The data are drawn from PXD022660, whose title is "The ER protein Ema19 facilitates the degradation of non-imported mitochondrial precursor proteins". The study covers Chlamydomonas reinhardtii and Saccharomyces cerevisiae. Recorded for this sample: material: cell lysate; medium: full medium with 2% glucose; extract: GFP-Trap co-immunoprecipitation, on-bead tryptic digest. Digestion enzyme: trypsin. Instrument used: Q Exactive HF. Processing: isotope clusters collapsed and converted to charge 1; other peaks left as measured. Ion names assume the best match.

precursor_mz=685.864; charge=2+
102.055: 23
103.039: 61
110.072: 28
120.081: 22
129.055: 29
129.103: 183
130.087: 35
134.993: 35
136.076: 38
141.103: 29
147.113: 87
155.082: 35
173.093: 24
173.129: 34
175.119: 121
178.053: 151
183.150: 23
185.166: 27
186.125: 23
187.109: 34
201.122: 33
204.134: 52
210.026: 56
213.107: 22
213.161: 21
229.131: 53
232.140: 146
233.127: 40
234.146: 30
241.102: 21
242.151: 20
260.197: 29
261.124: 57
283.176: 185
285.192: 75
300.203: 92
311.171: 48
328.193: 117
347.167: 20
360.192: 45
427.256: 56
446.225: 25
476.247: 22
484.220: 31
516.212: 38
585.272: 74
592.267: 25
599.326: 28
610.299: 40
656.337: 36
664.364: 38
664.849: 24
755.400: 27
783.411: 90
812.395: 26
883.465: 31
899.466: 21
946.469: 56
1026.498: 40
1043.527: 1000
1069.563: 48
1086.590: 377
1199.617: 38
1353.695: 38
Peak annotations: 110.072 (immonium H), 136.076 (immonium Y), 173.129 (int. VT-CO), 175.119 (y1+), 201.122 (int. VT), 229.131 (b2+), 232.140 (y2+), 233.127 (int. PY-CO), 261.124 (int. PY), 300.203 (a3+), 311.171 (b3-NH3+), 328.193 (b3+), 347.167 (y3+), 360.192 (int. VPY), 484.220 (y4+), 585.272 (y5+), 783.411 (y7+), 946.469 (y8+), 1026.498 (y9-NH3+), 1043.527 (y9+), 1199.617 (y11+)
Possible peptides:
#1 [Carbamyl]-KGVPYVVTHDGR (75%)
#2 K[Carbamyl]GVPYVVTHDGR (10%)
The site of the modification is ambiguous.
Protein: Small ribosomal subunit protein eS4B (RPS4B, P0CX36)
Observed mass: 1369.713 Da